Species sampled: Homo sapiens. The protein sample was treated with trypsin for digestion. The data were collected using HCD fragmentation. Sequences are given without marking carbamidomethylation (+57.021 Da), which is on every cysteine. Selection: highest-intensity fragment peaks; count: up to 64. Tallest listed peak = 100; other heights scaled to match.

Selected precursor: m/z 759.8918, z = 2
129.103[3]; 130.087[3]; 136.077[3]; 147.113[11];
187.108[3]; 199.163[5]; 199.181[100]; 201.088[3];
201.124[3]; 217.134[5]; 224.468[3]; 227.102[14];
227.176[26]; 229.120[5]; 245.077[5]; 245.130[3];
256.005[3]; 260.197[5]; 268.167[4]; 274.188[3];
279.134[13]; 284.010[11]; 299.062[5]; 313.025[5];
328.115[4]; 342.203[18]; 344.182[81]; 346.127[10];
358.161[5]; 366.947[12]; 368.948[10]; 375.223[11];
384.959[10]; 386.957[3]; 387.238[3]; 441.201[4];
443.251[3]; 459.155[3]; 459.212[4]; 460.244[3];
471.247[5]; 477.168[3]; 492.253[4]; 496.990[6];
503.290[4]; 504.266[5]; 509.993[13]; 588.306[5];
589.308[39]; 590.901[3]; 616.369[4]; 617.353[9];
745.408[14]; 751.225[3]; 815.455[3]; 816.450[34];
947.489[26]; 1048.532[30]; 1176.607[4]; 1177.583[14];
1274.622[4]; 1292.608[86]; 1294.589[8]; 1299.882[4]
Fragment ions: 147.113 is y1 +K, 260.197 is y2 +L, 375.223 is y3 +D, 504.266 is y4 +Q(deam), 617.353 is y5 +L, 745.408 is y6 +Q, 816.450 is y7 +A, 947.489 is y8 +M, 1048.532 is y9 +T, 1177.583 is y10 +E, 1292.608 is y11 +D, 227.176 is b2 +II, 342.203 is b3 +D, 471.247 is b4 +E, 129.103 is y1-H2O, 130.087 is y1-NH3, 199.181 is a2, 443.251 is a4, 201.124 is ID-CO internal, 229.120 is ID internal, 245.077 is DE internal, 328.115 is DET-H2O internal, 346.127 is DET internal, 358.161 is IDE internal, 459.212 is IDET internal, 477.168 is DETM internal
Peptide call: IIDETMAQLQ(deam)DLK
Assignment confidence: likely
Next best: IIDETMAQ(deam)LQDLK, unlikely
From protein: Structural maintenance of chromosomes protein 1A (SMC1A, Q14683)
Position in protein: 862-874